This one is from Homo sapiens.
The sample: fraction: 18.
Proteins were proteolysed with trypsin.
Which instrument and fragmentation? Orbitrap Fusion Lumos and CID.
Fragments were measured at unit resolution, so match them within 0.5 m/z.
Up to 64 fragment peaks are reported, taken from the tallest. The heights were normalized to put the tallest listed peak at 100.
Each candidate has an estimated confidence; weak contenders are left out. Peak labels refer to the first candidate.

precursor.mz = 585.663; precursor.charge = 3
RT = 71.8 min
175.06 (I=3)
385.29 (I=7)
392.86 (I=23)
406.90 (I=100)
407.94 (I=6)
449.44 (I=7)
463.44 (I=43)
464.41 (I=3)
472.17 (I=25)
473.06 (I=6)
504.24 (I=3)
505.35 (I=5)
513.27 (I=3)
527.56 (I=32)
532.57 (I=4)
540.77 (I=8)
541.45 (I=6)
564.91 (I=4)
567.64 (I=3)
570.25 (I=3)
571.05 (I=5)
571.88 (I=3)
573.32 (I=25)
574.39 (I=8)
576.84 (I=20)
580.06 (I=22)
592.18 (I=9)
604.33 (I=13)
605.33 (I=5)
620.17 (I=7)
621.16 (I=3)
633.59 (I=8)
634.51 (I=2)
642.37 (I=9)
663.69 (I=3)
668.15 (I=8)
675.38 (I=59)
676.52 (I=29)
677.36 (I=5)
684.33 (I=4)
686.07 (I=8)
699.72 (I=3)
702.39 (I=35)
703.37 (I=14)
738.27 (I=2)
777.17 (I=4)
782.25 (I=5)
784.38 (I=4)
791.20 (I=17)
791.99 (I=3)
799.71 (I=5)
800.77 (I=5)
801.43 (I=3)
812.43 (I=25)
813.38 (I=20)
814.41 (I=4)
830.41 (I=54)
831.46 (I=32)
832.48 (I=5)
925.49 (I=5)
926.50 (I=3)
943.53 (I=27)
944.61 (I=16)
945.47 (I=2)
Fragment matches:
mz,ion
406.90,b5++
675.38,b4
830.41,y7
463.44,b6++
702.39,y6
527.56,b7++
831.46,y7 iso1
676.52,b4 iso1
943.53,y8
472.17,y4 or y8++
573.32,y5
812.43,b5
791.20,b12++
944.61,y8 iso1
703.37,y6 iso1
604.33,b3
592.18,b8++
642.37,b9++
633.59,b9-H2O++
540.77,y9++
686.07,b10++
574.39,y5 iso1
385.29,y3
925.49,b6
605.33,b3 iso1
505.35,b2
684.33,y6-H2O
175.06,y1
Sequence: [+229.1629]-QFVAHLQETSPLR 0.99
Mods: a TMT 6/10/11-plex tag on the N-terminus
Chemical formula: C76[13C]4H128N21[15N]O22
Monoisotopic mass: 1753.9678 Da
Matched intensity: 74%
Bonds covered: 10 of 12
From protein: Telomerase reverse transcriptase (TERT, O14746)
Protein positions: 775-787
Organism: Homo sapiens
Observed mass: 1753.967 Da